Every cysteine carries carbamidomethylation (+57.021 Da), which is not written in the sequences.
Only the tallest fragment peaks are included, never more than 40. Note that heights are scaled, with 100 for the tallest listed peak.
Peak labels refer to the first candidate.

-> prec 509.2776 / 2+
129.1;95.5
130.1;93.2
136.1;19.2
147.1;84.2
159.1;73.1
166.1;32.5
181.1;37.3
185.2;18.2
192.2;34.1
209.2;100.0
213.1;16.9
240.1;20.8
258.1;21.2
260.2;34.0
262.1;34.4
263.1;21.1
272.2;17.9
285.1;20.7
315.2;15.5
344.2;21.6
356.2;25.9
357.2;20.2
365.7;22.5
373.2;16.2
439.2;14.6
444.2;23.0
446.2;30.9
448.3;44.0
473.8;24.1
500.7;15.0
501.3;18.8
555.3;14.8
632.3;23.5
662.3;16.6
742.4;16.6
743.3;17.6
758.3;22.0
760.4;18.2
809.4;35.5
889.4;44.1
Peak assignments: y1 (147.1) | y2 (260.2) | y3 (446.2) | y4 (632.3) | y5 (760.4) | y6 (889.4) | b2 (258.1) | b5 (758.3) | y1-18 (129.1) | y5-18 (742.4) | y5-17 (743.3) | b2-18 (240.1) | b4-17 (555.3) | immonium W (159.1)
Peptide matches: {"KEQWWLK": 0.99}
Modifications: none
Monoisotopic mass: 1016.5444 Da
Bond coverage: 6 of 6
Measured neutral mass: 1016.541 Da

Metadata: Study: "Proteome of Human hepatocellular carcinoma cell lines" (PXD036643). Taxonomy: Homo sapiens. Conditions of this sample: run type: fraction series; strain: HCCLM3; material: cultured cells; health: hepatocellular carcinoma; medium: DMEM with 10% fetal bovine serum; extract: whole-cell lysate tryptic peptides, high-pH reversed-phase fractionated; fraction: 4. The peptides come from proteins digested with trypsin. Peptides were fragmented with HCD and the spectra were recorded on Q Exactive HF. Expect fragment mass errors of up to 0.5 m/z.